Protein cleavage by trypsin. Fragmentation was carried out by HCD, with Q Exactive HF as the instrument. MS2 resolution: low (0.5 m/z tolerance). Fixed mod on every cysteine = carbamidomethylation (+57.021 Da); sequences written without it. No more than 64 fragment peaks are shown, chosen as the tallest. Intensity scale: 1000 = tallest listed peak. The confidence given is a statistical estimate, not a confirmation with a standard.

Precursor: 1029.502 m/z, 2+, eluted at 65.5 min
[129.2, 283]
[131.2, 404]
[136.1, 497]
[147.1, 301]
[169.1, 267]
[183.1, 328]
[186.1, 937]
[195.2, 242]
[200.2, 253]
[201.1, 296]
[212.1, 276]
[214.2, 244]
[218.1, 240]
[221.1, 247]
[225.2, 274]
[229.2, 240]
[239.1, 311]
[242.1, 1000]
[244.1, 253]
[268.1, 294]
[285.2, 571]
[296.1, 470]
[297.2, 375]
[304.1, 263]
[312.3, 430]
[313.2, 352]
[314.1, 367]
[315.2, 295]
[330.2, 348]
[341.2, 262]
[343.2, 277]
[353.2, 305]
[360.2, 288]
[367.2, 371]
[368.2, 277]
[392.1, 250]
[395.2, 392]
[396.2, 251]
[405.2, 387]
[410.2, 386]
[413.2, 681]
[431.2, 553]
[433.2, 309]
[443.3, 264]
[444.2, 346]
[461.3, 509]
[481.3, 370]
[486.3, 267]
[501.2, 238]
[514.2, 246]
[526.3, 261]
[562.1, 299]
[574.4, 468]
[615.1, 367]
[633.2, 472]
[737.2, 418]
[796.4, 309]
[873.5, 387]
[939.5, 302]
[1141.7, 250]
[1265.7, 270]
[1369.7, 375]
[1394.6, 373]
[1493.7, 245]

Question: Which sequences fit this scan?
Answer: LQANVYPMTTMAYIQDAK, confident

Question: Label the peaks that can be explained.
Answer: 129.2: y1-H2O; 136.1: Imm-Y; 147.1: y1; 200.2: y2-H2O; 201.1: y2-NH3; 214.2: a2; 218.1: y2; 225.2: b2-NH3; 242.1: b2; 285.2: a3; 296.1: b3-NH3; 410.2: b4-NH3; 461.3: y4; 526.3: b5; 574.4: y5; 873.5: y15^2+; 939.5: y8; 1141.7: y10; 1369.7: y12